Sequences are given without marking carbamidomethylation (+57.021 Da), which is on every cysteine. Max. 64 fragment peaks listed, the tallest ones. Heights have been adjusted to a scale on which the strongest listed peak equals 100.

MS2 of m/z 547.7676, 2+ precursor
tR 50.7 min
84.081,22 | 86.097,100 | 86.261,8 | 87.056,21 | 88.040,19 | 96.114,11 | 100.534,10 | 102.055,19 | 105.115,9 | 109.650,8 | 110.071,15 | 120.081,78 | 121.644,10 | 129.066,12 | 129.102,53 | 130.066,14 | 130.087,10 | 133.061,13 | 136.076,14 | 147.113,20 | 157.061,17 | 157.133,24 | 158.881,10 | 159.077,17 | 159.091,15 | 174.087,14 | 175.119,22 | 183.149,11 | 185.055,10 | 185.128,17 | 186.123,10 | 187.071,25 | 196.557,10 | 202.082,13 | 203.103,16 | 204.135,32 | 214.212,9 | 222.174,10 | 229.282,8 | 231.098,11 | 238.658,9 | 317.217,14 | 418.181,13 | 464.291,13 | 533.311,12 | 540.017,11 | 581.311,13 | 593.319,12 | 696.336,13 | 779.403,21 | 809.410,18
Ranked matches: {"NSNWEFLGK": 0.99}
Monoisotopic mass: 1093.5193 Da | Cleavages seen: 7 of 8 | Species: Aspergillus brasiliensis | Residues the ladder does not order: N1-S2
Peak annotations:
147.113 → y1
204.135 → y2
317.217 → y3
464.291 → y4
593.319 → y5
779.403 → y6
202.082 → b2
129.102 → y1-H2O
130.087 → y1-NH3
186.123 → y2-H2O
185.055 → b2-NH3
87.056 → a1
174.087 → a2
84.081 → imm. K-NH3
86.097 → imm. L/I
102.055 → imm. E
120.081 → imm. F
159.091 → imm. W

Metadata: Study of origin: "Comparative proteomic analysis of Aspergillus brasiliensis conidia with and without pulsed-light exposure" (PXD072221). Organism: Aspergillus brasiliensis CBS 101740. Conditions of this sample: strain: CBS 101740; material: conidia; treatment: pulsed light; dose: 1.24 J/cm2. The digest was prepared with trypsin. MS used: Q Exactive HF.